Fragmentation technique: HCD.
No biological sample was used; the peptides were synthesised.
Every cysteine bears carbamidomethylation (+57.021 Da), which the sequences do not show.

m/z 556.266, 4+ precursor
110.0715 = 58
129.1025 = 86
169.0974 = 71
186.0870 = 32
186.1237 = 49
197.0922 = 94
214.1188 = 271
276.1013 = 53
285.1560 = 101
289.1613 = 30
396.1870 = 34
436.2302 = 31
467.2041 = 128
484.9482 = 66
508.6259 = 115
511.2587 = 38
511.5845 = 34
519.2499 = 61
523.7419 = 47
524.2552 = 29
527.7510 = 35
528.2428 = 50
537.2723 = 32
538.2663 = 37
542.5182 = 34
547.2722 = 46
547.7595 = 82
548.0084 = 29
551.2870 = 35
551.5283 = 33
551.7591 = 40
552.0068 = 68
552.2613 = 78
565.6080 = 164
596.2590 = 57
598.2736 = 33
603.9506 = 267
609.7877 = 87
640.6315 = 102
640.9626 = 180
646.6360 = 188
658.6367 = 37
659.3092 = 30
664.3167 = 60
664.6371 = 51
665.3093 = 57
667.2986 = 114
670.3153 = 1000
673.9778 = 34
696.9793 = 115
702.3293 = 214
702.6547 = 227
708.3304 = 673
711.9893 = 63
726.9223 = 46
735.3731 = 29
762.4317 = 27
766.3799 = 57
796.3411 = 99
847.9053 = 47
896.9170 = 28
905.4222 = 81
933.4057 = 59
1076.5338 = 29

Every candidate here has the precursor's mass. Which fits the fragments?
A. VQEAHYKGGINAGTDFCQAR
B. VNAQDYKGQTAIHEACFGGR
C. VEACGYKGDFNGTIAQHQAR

Selected: B, VNAQDYKGQTAIHEACFGGR. b and y ions matched in the spectrum: 2 for A, 23 for B and 2 for C.

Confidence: very strong
Ions assigned: 110.0715 = imm H, 186.0870 = NA internal, 186.1237 = a2, 197.0922 = b2-NH3, 214.1188 = b2, 285.1560 = b3, 289.1613 = y3, 396.1870 = b4-NH3, 436.2302 = y4, 467.2041 = y8(2+), 511.2587 = y14(3+), 519.2499 = b14(3+), 523.7419 = y9(2+), 528.2428 = b5, 551.7591 = precursor-H2O(4+), 552.0068 = precursor-NH3(4+), 552.2613 = precursor-NH3(4+) 13C, 565.6080 = y15(3+), 596.2590 = y5, 603.9506 = y16(3+), 609.7877 = y11(2+), 646.6360 = y17(3+), 665.3093 = y12-NH3(2+), 667.2986 = y6, 670.3153 = y18(3+), 702.3293 = y13(2+), 708.3304 = y19(3+), 766.3799 = y14(2+), 796.3411 = y7, 847.9053 = y15(2+), 905.4222 = y16(2+), 933.4057 = y8